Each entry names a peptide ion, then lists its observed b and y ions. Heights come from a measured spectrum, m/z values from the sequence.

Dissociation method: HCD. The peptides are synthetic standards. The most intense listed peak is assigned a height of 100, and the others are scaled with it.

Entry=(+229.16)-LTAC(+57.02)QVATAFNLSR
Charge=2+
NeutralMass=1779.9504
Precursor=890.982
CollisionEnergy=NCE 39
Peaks
175.119 : 73.1 (y1)
262.151 : 11.5 (y2)
343.254 : 100.0 (b1)
375.235 : 15.4 (y3)
444.302 : 65.4 (b2)
489.278 : 30.8 (y4)
515.339 : 46.1 (b3)
636.346 : 11.5 (y5)
675.370 : 42.3 (b4)
707.383 : 19.2 (y6)
803.428 : 96.1 (b5)
808.431 : 19.2 (y7)
879.468 : 42.3 (y8)
902.497 : 42.3 (b6)
973.534 : 30.8 (b7)
978.537 : 26.9 (y9)
1074.582 : 19.2 (b8)
1106.595 : 26.9 (y10)
1145.619 : 11.5 (b9)
1266.626 : 34.6 (y11)
1337.663 : 34.6 (y12)
1406.730 : 7.7 (b11)
1438.711 : 53.9 (y13)
1606.846 : 11.5 (b13)

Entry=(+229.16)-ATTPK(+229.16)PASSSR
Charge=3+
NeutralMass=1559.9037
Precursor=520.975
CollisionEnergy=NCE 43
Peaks
175.119 : 56.0 (y1)
262.151 : 9.0 (y2)
301.207 : 46.0 (b1)
349.183 : 8.0 (y3)
402.255 : 40.0 (b2)
436.215 : 12.0 (y4)
479.310 : 100.0 (b5^2)
481.285 : 8.0 (y7^2)
503.303 : 51.0 (b3)
507.252 : 13.0 (y5)
529.811 : 52.0 (y8^2)
563.355 : 22.0 (b7^2)
580.335 : 25.0 (y9^2)
604.305 : 66.0 (y6)
606.871 : 11.0 (b8^2)
630.859 : 19.0 (y10^2)
650.387 : 8.0 (b9^2)
693.903 : 32.0 (b10^2)
1058.616 : 27.0 (y8)

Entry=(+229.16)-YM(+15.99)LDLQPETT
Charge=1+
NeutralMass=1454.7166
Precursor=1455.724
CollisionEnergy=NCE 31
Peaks
393.234 : 22.2 (b1)
447.209 : 9.3 (y4)
540.269 : 16.7 (b2)
653.353 : 9.3 (b3)
768.380 : 70.4 (b4)
881.464 : 44.4 (b5)
1009.523 : 100.0 (b6)
1235.618 : 7.4 (b8)
1336.666 : 3.7 (b9)

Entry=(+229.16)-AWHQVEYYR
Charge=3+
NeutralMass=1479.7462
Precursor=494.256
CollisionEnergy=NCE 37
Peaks
175.119 : 98.0 (y1)
251.126 : 1.0 (y3^2)
301.207 : 82.0 (b1)
312.676 : 37.0 (b3^2)
338.182 : 19.0 (y2)
376.706 : 68.0 (b4^2)
426.240 : 6.0 (b5^2)
487.287 : 81.0 (b2)
490.761 : 11.0 (b6^2)
497.741 : 5.0 (y7^2)
501.246 : 58.0 (y3)
624.346 : 86.0 (b3)
630.288 : 94.0 (y4)
729.357 : 100.0 (y5)
752.404 : 3.0 (b4)
857.415 : 47.0 (y6)
994.474 : 4.0 (y7)

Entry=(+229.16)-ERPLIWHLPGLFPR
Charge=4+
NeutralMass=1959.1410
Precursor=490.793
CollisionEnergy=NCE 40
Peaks
175.119 : 15.0 (y1)
258.161 : 8.0 (b2^2)
272.172 : 24.0 (y2)
343.703 : 23.0 (y6^2)
359.213 : 7.0 (b1)
363.229 : 10.0 (b4^2)
387.896 : 1.0 (b7^3)
419.240 : 16.0 (y3)
419.771 : 20.0 (b5^2)
512.811 : 35.0 (b6^2)
515.314 : 8.0 (b2)
532.324 : 19.0 (y4)
581.340 : 34.0 (b7^2)
589.346 : 91.0 (y5)
637.882 : 1.0 (b8^2)
686.398 : 100.0 (y6)
725.451 : 7.0 (b4)
799.482 : 3.0 (y7)
838.535 : 26.0 (b5)
1024.614 : 33.0 (b6)
1161.673 : 2.0 (b7)